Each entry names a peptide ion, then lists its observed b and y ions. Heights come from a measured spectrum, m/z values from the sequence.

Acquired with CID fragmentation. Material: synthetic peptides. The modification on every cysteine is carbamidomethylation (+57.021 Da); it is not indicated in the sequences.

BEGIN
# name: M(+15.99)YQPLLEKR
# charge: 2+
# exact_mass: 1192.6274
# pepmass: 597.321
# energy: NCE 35
[175.119,2] [y(1)], [303.214,19] [y(2)], [311.106,17] [b(2)], [378.242,1] [y(6)++], [432.257,10] [y(3)]
[439.165,32] [b(3)], [442.272,3] [y(7)++], [523.803,2] [y(8)++], [545.341,6] [y(4)], [649.301,2] [b(5)]
[658.425,3] [y(5)], [755.477,100] [y(6)], [762.385,6] [b(6)], [883.536,20] [y(7)], [891.428,12] [b(7)]
[1019.523,1] [b(8)], [1046.599,2] [y(8)]
END

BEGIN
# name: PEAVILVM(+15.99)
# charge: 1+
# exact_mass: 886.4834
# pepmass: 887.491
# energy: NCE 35
[265.122,2] [y(2)], [298.140,13] [b(3)], [378.206,5] [y(3)], [397.208,27] [b(4)], [491.290,11] [y(4)]
[510.292,43] [b(5)], [590.358,3] [y(5)], [623.376,100] [b(6)], [661.395,2] [y(6)], [722.445,92] [b(7)]
END

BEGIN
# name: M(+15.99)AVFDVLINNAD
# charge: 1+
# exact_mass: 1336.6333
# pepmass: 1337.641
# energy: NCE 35
[433.168,3] [y(4)], [546.252,3] [y(5)], [580.244,4] [b(5)], [659.336,10] [y(6)], [679.312,8] [b(6)]
[758.404,14] [y(7)], [792.396,36] [b(7)], [873.431,4] [y(8)], [905.480,63] [b(8)], [1019.523,17] [b(9)]
[1020.500,13] [y(9)], [1119.568,4] [y(10)], [1133.566,30] [b(10)], [1190.605,2] [y(11)], [1204.603,100] [b(11)]
END

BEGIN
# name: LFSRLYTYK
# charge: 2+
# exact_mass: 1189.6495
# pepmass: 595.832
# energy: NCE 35
[261.160,9] [b(2)], [310.176,30] [y(2)], [411.224,32] [y(3)], [441.248,2] [b(7)++], [465.756,11] [y(7)++]
[504.293,18] [b(4)], [522.779,5] [b(8)++], [539.290,34] [y(8)++], [574.287,48] [y(4)], [617.377,11] [b(5)]
[687.371,11] [y(5)], [780.440,52] [b(6)], [843.472,5] [y(6)], [881.488,66] [b(7)], [930.504,39] [y(7)]
[1044.551,100] [b(8)], [1077.573,5] [y(8)]
END

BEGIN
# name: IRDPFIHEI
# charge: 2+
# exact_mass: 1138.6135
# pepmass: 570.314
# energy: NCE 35
[261.145,1] [y(2)], [270.192,2] [b(2)], [385.219,31] [b(3)], [398.203,19] [y(3)], [440.245,49] [b(7)++]
[482.272,2] [b(4)], [504.767,100] [b(8)++], [511.287,3] [y(4)], [513.772,24] [y(8)++], [629.341,5] [b(5)]
[742.425,40] [b(6)], [755.409,19] [y(6)], [870.436,2] [y(7)], [879.484,11] [b(7)]
END